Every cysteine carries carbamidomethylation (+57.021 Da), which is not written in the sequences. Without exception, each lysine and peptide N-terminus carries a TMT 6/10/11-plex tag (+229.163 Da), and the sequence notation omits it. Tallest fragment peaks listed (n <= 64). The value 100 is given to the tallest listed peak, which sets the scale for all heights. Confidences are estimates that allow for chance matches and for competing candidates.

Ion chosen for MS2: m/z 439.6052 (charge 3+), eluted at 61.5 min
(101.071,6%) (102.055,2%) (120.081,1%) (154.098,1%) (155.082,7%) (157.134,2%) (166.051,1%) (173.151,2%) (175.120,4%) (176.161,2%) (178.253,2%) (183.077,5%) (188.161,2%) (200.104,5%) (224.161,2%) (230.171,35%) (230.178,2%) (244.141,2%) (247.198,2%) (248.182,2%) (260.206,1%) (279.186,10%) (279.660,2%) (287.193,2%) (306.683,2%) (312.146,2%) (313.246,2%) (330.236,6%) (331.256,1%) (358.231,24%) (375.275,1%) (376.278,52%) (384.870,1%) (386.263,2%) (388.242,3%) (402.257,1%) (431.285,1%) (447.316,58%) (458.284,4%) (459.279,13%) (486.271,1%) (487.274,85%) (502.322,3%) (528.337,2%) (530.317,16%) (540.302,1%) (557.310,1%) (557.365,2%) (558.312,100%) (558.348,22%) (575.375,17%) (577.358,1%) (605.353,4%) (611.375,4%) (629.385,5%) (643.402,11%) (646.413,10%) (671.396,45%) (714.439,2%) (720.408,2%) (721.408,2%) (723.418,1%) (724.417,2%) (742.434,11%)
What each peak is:
imm. Q	101.071
imm. E	102.055
internal-AQ	200.104
y2(2+)	224.161
tag ion	230.171
a1	330.236
b1	358.231
y1	376.278
y2	447.316
a2	459.279
b2	487.274
a3	530.317
b3-18	540.302
y3-18	557.365
b3	558.312
y3-17	558.348
y3	575.375
y4-17	629.385
a4	643.402
y4	646.413
b4	671.396
a5	714.439
b5-18	724.417
b5	742.434
Proposed sequence: QEALAQAK
Confidence: 99%
Backbone bonds with an ion: 7 of 7 | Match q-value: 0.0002 | Protein: Glutamyl-tRNA(Gln) amidotransferase subunit A (gatA, B8FP46) | Taxon: Desulfitobacterium hafniense | Neutral mass: 1315.794 Da | Stretches of unproven order: none

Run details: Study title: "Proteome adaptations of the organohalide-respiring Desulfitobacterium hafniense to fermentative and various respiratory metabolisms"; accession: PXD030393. Taxonomy: Desulfitobacterium hafniense DCB-2. The sample: strain: DCB-2; material: cells; extract: OFF-Gel peptide fraction; fraction: 07. Proteins were proteolysed with trypsin. MS/MS on Orbitrap Fusion Lumos, fragmentation by HCD.